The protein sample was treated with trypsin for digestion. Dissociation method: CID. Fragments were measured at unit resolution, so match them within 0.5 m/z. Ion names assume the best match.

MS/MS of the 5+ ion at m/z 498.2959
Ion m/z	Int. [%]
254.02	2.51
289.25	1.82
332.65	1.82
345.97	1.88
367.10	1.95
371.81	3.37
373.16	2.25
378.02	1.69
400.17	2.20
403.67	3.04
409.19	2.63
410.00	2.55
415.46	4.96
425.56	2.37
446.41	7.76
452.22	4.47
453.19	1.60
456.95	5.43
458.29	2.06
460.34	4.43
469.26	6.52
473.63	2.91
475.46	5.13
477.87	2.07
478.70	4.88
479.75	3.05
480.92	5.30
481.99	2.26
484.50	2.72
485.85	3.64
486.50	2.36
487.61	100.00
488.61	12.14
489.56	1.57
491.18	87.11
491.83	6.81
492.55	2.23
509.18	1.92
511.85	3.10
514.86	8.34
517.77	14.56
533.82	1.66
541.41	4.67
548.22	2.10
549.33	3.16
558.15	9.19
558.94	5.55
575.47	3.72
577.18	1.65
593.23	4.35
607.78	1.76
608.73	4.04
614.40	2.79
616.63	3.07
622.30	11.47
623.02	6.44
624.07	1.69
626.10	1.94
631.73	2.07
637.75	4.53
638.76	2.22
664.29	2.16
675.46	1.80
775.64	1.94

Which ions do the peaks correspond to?
622.30 is y5, 514.86 is y9++, 254.02 is b2 +RP, 664.29 is b6, 491.18 is y4-H2O, 517.77 is b10++ or y14+++, 558.15 is b11-NH3++ or y10++

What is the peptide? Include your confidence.
1. RPIPISTTAPPIQSPLPVIPHQK | 0.85
2. RPIPISTTAPPVQTPLPVIPHQK | 0.10

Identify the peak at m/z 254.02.
m/z 254.02 is due to b2, that is, the first 2 residues (RP), charge 1+.

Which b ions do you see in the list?
b2 and b6.

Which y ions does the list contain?
y5 and y9.

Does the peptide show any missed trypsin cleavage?
No missed sites.